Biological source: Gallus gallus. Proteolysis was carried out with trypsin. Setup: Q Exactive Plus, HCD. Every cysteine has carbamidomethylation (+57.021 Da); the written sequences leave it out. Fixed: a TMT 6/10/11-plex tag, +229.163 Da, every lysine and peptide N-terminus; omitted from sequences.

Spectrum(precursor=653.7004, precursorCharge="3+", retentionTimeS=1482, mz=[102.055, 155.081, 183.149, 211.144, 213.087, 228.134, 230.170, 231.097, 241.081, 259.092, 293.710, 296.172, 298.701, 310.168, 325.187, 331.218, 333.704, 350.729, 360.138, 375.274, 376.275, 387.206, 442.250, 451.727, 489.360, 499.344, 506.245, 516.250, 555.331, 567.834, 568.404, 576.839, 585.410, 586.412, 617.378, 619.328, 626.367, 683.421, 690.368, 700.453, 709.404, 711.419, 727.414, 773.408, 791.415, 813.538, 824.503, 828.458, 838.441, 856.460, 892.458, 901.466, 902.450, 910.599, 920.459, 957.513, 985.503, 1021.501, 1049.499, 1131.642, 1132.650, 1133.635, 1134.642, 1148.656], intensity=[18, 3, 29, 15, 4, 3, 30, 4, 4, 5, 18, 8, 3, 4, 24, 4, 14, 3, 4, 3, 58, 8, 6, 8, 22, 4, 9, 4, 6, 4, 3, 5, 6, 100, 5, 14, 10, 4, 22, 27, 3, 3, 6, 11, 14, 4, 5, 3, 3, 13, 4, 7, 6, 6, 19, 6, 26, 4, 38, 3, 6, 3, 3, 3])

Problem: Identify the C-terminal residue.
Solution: Residue: lysine (K).

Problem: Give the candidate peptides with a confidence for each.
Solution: M[+15.9949]EIATEEPLNPIK (confident)

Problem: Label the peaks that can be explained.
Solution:
* 376.28 = y1 +K
* 489.36 = y2 +I
* 586.41 = y3 +P
* 293.71 = y3 2+
* 700.45 = y4 +N
* 350.73 = y4 2+
* 813.54 = y5 +L
* 910.60 = y6 +P
* 506.25 = b2 +M[+15.9949]E
* 619.33 = b3 +I
* 690.37 = b4 +A
* 791.42 = b5 +T
* 920.46 = b6 +E
* 1049.50 = b7 +E
* 568.40 = y3-H2O
* 683.42 = y4-NH3
* 442.25 = b2-CH4SO
* 555.33 = b3-CH4SO
* 626.37 = b4-CH4SO
* 727.41 = b5-CH4SO
* 773.41 = b5-H2O
* 856.46 = b6-CH4SO
* 902.45 = b6-H2O
* 985.50 = b7-CH4SO
* 892.46 = a6
* 1021.50 = a7
* 183.15 = internal PL-CO
* 211.14 = internal PL
* 213.09 = internal TE-H2O
* 228.13 = internal LN
* 231.10 = internal TE
* 241.08 = internal EE-H2O
* 259.09 = internal EE
* 325.19 = internal PLN
* 360.14 = internal TEE
* 102.06 = imm. E
* 230.17 = intact tag